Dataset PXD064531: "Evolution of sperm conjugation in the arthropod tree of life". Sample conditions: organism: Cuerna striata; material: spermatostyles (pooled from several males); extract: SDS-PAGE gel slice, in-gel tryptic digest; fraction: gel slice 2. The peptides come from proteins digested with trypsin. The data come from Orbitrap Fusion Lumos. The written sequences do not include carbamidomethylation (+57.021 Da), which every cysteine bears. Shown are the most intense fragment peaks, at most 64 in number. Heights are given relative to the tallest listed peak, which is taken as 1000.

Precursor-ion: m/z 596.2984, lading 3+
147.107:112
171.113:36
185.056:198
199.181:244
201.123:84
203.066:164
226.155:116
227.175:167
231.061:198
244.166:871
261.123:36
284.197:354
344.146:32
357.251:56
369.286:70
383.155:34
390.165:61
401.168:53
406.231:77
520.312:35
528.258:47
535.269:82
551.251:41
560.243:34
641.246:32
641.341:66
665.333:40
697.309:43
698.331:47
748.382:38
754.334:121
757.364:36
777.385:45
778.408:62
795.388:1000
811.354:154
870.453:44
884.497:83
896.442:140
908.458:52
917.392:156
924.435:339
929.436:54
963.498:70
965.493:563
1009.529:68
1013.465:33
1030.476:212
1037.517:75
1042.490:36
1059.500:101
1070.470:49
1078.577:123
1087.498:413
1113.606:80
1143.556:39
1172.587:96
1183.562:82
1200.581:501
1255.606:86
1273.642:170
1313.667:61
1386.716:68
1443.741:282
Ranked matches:
* DDIGLCTQHNIYIPK, 99%
Calculated mass: 1785.8720 Da
Precursor error: +0.8 ppm
Source protein: ABC transporter domain-containing protein (g.20062, A0A1B6F927)
Stretches of unproven order: T7-Q8, H9-I11, P14-K15
Fragment ions: 244.166 [y2] | 357.251 [y3] | 520.312 [y4] | 884.497 [y7] | 1113.606 [y9] | 1273.642 [y10] | 1386.716 [y11] | 1443.741 [y12] | 231.061 [b2] | 344.146 [b3] | 401.168 [b4] | 226.155 [y2-H2O] | 383.155 [b4-H2O] | 203.066 [a2] | 528.258 [int. HNIY]
Probable co-eluting peptide: ILGLPYESTAK (2+, m/z 596.33): 227.175 [b2] | 284.197 [b3] | 406.231 [y4] | 535.269 [y5] | 795.388 [y7] | 965.493 [y9] | 1078.577 [y10]